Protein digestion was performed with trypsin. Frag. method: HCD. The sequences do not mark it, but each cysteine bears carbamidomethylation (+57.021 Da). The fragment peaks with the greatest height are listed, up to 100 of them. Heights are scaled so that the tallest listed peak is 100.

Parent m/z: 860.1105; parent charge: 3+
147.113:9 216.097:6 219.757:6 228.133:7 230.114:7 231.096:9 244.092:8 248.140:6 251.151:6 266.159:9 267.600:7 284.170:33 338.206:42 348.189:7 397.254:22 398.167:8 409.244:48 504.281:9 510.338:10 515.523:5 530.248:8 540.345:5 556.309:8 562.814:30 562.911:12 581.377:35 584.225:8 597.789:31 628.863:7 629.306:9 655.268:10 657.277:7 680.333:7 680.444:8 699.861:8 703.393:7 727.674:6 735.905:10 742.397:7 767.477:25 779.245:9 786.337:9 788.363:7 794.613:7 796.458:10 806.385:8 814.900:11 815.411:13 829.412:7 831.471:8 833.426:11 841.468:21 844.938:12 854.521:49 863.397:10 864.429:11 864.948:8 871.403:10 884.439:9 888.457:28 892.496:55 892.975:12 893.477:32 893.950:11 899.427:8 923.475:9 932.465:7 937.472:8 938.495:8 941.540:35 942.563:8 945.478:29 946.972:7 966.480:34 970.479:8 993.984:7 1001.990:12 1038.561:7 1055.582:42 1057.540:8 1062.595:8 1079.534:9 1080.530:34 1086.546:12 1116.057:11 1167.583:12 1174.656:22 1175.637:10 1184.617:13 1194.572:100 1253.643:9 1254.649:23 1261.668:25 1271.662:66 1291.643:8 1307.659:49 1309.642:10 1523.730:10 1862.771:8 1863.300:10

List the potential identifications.
* (-17.03)-QLLAFCHINNISENSSSVALLHK 99%

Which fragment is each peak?
y1 (147.113); y2 (284.170); y3 (397.254); y4 (510.338); y5 (581.377); y6 (680.444); y7 (767.477); y9 (941.540); y10 (1055.582); y11 (1184.617); y12 (1271.662); b3 (338.206); b4 (409.244); b5 (556.309); b8 (966.480); b9 (1080.530); b10 (1194.572); b10²⁺ (597.789); b11 (1307.659); b13 (1523.730); y2-H2O (266.159); y10-NH3 (1038.561); y12-H2O (1253.643); y17-NH3²⁺ (923.475); a8 (938.495); internal EN-CO (216.097); internal IN (228.133); internal EN (244.092); internal HI (251.151)

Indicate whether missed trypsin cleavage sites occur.
The peptide contains none.